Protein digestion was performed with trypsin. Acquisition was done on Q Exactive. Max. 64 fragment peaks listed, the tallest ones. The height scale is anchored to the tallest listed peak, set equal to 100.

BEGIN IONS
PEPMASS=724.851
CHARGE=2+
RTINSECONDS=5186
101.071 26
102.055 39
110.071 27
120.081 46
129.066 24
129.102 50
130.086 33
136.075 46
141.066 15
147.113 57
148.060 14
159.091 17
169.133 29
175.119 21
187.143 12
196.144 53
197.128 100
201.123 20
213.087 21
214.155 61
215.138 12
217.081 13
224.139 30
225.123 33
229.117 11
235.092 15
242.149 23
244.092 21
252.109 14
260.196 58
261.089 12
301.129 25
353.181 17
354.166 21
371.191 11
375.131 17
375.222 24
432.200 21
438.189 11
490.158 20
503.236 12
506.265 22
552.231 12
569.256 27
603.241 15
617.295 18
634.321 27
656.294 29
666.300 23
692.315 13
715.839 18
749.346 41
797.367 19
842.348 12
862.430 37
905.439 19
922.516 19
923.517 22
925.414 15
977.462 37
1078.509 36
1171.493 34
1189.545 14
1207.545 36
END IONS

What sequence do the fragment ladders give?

Precursor at m/z 724.851 and 2+, hence neutral mass 1447.687 Da.

The y series goes from the C-terminus, and its starting value is water plus a proton (19.018):
y1 147.113: +128.095 = K
y2 260.196: +113.083 = L/I
y3 375.222: +115.026 = D
y4 506.265: +131.043 = M
y5 634.321: +128.056 = Q
y6 749.346: +115.025 = D
y7 862.430: +113.084 = L/I
y8 977.462: +115.032 = D
y9 1078.509: +101.047 = T
y10 1207.545: +129.036 = E
Gap between the last y ion and the whole peptide (MH+): 241.15 = a gap consistent with L/I + Q

b ladder (N-terminus first), start = proton (1.007):
b2 242.149: +241.142 = a gap consistent with L/I + Q
b3 371.191: +129.042 = E

So far the sequence reads {241.142}ETDLDQMDLK, with masses in place of the unread parts. Any L could be I.

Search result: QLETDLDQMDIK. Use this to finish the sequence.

The gap of 241.142 is QL, calculated 241.143.
Whole peptide: calculated 1447.686 Da, measured 1447.687.

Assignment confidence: near certain, 99%
Ion assignments: a1 (101.071), imm. E (102.055), y1-H2O (129.102), y1-NH3 (130.086), y1 (147.113), internal DL-CO (201.123), a2 (214.155), internal TD (217.081), b2-H2O (224.139), b2-NH3 (225.123), internal DL (229.117), b2 (242.149), internal DQ (244.092), y2 (260.196), b3-H2O (353.181), b3-NH3 (354.166), b3 (371.191), internal DQM (375.131), y3 (375.222), internal DQMD (490.158), y4 (506.265), b5-H2O (569.256), y5-NH3 (617.295), y5 (634.321), precursor-H2O 2+ (715.839), y6 (749.346), b7-H2O (797.367), y7 (862.430), b8-H2O (925.414), y8 (977.462), y9 (1078.509), b10-H2O (1171.493), y10-H2O (1189.545), y10 (1207.545)